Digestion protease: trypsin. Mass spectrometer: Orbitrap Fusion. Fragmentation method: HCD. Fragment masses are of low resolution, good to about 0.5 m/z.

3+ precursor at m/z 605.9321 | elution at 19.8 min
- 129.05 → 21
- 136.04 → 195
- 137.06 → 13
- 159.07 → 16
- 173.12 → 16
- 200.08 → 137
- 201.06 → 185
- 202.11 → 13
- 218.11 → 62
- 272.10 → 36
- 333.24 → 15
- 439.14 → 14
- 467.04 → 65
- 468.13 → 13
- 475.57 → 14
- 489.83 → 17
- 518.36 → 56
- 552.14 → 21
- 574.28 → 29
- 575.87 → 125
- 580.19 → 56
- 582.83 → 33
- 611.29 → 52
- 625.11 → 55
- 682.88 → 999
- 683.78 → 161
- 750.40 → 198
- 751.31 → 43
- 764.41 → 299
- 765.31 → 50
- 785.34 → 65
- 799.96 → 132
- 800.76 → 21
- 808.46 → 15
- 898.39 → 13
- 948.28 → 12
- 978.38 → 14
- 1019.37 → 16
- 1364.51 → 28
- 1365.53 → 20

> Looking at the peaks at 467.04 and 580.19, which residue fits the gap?
Gap 113.15: leucine or isoleucine (L/I), residue mass 113.08.

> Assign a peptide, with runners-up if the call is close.
AEEHISSSHGDVDYAQA (confidence 99%)

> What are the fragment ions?
682.88 (b13++); 764.41 (b14++); 136.04 (Y immonium); 201.06 (b2+); 200.08 (y2-H2O+); 799.96 (b15++); 575.87 (b11++); 467.04 (b4+); 218.11 (y2+); 580.19 (b5+); 518.36 (b10++); 625.11 (b12++); 272.10 (y3-NH3+); 1364.51 (b13+); 552.14 (a5+); 1365.53 (b13+ iso1); 978.38 (b9+); 468.13 (b4+ iso1)

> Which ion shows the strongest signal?
That peak, m/z 682.88, is b13++: the first 13 residues (AEEHISSSHGDVD), charge 2+.